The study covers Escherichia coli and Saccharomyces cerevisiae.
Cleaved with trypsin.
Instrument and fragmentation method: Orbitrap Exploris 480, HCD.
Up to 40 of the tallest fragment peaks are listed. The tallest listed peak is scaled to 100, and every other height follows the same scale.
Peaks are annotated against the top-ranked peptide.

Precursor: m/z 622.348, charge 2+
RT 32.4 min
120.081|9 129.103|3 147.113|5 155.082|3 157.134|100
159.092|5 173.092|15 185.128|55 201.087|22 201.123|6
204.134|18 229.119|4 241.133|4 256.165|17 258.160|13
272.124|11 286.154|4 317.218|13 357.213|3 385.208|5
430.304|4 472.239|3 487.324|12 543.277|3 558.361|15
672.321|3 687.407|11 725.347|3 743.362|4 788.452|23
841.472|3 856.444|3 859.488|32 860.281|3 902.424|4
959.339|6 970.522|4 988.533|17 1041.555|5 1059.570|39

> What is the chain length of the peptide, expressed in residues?
A total of 13 residues.

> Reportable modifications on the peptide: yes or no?
No, none to report.

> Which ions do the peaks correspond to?
ion	m/z
y1-H2O+	129.103
y1+	147.113
internal-AT-H2O	155.082
a2+	157.134
internal-AT	173.092
b2+	185.128
internal-AE	201.087
y2+	204.134
b3+	256.165
internal-AEA	272.124
y3+	317.218
a4+	357.213
b4+	385.208
y4+	430.304
y5+	487.324
y6+	558.361
y7+	687.407
y8+	788.452
y9-H2O+	841.472
y9+	859.488
y10-H2O+	970.522
y10+	988.533
y11-H2O+	1041.555
y11+	1059.570

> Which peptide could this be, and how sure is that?
AIAEATEAGLLGK
P(correct): 0.99

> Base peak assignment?
The signal at m/z 157.134 corresponds to a2+, namely the first 2 residues (AI), charge 1+, minus CO.

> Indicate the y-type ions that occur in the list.
y1, y2, y3, y4, y5, y6, y7, y8, y9, y10 and y11.